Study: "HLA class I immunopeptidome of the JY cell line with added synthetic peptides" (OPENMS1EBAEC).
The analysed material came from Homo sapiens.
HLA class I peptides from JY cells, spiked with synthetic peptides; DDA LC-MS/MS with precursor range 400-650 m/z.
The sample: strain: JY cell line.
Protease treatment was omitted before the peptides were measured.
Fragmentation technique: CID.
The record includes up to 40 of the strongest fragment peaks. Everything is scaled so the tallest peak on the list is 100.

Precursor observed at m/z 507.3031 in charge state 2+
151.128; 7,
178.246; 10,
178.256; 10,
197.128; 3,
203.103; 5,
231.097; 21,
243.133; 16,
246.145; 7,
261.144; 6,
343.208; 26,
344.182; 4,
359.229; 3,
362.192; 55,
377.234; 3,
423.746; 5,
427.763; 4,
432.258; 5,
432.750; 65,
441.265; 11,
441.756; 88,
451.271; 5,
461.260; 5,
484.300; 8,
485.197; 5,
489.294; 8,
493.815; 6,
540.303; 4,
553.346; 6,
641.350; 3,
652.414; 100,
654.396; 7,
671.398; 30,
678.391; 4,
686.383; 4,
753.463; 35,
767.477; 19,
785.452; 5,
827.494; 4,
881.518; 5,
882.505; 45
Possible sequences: {"SVRPLVTEL": 0.99}
PTMs: none | Monoisotopic mass: 1012.5917 Da | Error: -0.0 ppm | Cleavages seen: 6 of 8 | Protein: Nuclear pore complex protein Nup107 (NUP107, P57740) | Protein positions: 315-323
What each peak is:
151.128; 7 [unknown],
178.246; 10 [unknown],
178.256; 10 [unknown],
197.128; 3 [unknown],
203.103; 5 [int. TE-CO],
231.097; 21 [int. TE],
243.133; 16 [y(2)-H2O],
246.145; 7 [unknown],
261.144; 6 [y(2)],
343.208; 26 [b(3)],
344.182; 4 [y(3)-H2O],
359.229; 3 [unknown],
362.192; 55 [y(3)],
377.234; 3 [b(7)++],
423.746; 5 [unknown],
427.763; 4 [unknown],
432.258; 5 [unknown],
432.750; 65 [b(8)-H2O++],
441.265; 11 [unknown],
441.756; 88 [b(8)++],
451.271; 5 [unknown],
461.260; 5 [y(4)],
484.300; 8 [unknown],
485.197; 5 [unknown],
489.294; 8 [unknown],
493.815; 6 [unknown],
540.303; 4 [int. PLVTE],
553.346; 6 [b(5)],
641.350; 3 [unknown],
652.414; 100 [b(6)],
654.396; 7 [unknown],
671.398; 30 [y(6)],
678.391; 4 [unknown],
686.383; 4 [unknown],
753.463; 35 [b(7)],
767.477; 19 [unknown],
785.452; 5 [unknown],
827.494; 4 [y(7)],
881.518; 5 [unknown],
882.505; 45 [b(8)]